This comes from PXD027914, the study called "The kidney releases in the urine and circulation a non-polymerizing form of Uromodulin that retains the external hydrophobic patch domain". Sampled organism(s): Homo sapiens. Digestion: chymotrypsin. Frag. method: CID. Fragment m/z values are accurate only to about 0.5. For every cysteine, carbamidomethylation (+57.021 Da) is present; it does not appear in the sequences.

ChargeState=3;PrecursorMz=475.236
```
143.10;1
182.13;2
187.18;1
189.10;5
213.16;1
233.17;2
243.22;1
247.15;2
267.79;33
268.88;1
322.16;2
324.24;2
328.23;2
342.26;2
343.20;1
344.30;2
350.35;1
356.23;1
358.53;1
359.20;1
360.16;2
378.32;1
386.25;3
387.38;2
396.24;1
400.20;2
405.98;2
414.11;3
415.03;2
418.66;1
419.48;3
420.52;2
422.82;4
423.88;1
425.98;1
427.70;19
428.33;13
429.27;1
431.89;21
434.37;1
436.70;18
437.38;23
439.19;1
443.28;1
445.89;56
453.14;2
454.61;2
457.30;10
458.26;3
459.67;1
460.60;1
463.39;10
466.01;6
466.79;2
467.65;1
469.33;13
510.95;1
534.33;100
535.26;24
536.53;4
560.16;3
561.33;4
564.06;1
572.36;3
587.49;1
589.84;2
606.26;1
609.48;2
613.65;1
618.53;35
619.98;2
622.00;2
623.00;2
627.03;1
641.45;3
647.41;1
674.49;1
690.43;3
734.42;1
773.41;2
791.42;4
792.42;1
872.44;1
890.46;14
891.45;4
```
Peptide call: STNTRSSGVPDRF
Chance of being right: 99%
Modifications: none | Matched intensity: 65% | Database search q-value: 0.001 | Protein match: Immunoglobulin lambda variable 8-61 (IGLV8-61, A0A075B6I0) | Organism: Homo sapiens | Order not fixed by the main ion series: S1-T2, T4-S7, P10-F13
Ions assigned:
189.10 b2
267.79 y4++
386.25 b4-H2O
436.70 b9-H2O++
437.38 y3 or b9-NH3++
445.89 b9++
469.33 p-H2O+++
534.33 y4
535.26 y4 isotope
561.33 y10++
609.48 y11-H2O++
618.53 y11++
690.43 y6
773.41 b8-H2O
791.42 b8
792.42 b8 isotope
890.46 b9
891.45 b9 isotope